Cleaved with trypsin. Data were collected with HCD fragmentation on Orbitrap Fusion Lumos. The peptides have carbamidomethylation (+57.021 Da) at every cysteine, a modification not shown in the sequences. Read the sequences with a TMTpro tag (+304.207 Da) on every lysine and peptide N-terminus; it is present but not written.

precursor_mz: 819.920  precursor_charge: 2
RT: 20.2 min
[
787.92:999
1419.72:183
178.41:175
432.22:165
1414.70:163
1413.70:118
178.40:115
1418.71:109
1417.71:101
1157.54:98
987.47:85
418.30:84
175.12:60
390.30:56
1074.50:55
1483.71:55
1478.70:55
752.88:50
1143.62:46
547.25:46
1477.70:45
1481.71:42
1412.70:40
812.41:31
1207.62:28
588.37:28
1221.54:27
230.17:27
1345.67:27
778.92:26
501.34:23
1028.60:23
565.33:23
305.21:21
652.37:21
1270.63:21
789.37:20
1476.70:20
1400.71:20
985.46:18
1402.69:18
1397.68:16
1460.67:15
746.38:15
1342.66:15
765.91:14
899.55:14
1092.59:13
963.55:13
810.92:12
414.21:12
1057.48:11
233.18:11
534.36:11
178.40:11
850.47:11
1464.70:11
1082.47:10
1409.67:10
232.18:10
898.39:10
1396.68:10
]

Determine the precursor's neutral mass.
1637.825 Da, obtained as 2 × (m/z − 1.00728).

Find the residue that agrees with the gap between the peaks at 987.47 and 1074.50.
Between the peaks lies a gap of 87.03, matching serine (S), for which the residue mass is 87.03.

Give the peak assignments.
y1 +R = 175.12; y3 +QE = 432.22; y4 +D = 547.25; y6 +LE = 789.37; y8 +PT = 987.47; y9 +S = 1074.50; y10 +M[Oxidation] = 1221.54; b1 +L = 418.30; b2 +M[Oxidation] = 565.33; b3 +S = 652.37; b5 +PT = 850.47; b6 +L = 963.55; b7 +E = 1092.59; b8 +D = 1207.62; y3-H2O = 414.21; y9-NH3 = 1057.48; y10-CH4SO = 1157.54; b2-CH4SO = 501.34; b3-CH4SO = 588.37; b6-CH4SO = 899.55; b7-CH4SO = 1028.60; b8-CH4SO = 1143.62; a1 = 390.30; parent-CH4SO++ = 787.92; parent-H2O++ = 810.92; whole tag = 305.21

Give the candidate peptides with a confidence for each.
LM[Oxidation]SPTLEDQER, 0.99

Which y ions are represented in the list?
y1, y3, y4, y6, y8, y9 and y10.

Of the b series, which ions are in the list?
b1, b2, b3, b5, b6, b7 and b8.

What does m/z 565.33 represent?
Ion: b2. m/z: 565.33. Corresponds to the first 2 residues (LM), charge 1+.